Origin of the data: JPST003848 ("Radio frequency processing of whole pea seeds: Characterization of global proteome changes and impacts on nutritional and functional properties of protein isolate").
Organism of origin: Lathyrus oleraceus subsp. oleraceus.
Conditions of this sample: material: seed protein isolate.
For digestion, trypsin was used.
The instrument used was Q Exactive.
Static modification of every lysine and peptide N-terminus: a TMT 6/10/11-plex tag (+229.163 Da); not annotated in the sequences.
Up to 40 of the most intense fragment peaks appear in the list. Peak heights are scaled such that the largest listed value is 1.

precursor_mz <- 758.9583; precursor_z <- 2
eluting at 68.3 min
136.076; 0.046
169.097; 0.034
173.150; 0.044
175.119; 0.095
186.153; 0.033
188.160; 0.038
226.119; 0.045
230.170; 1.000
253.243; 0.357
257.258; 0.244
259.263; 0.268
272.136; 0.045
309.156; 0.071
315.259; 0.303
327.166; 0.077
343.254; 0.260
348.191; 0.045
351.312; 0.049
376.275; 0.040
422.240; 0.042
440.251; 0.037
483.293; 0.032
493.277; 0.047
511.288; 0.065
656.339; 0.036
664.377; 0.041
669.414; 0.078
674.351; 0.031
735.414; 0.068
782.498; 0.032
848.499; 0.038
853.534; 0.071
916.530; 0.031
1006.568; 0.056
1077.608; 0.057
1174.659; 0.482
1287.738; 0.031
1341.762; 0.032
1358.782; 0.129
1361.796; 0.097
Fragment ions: 230.17 tag ion, 1174.66 y11, 315.26 a1, 343.25 b1, 175.12 y1, 669.41 b5, 327.17 internal PAGT, 853.53 b7, 735.41 y6, 511.29 internal PAGTIA, 1077.61 y10, 1006.57 y9, 136.08 immonium Y, 272.14 y2-NH3, 226.12 internal PAG, 348.19 internal IAY, 664.38 y5, 848.50 y7, 440.25 internal PAGTI, 782.50 b6
Call: LPAGTIAYLVNR
Reliability: 0.99
Elemental formula: C67[13C]4H118N17[15N]O18
Monoisotopic mass: 1515.8976 Da
Cleavages seen: 7 of 11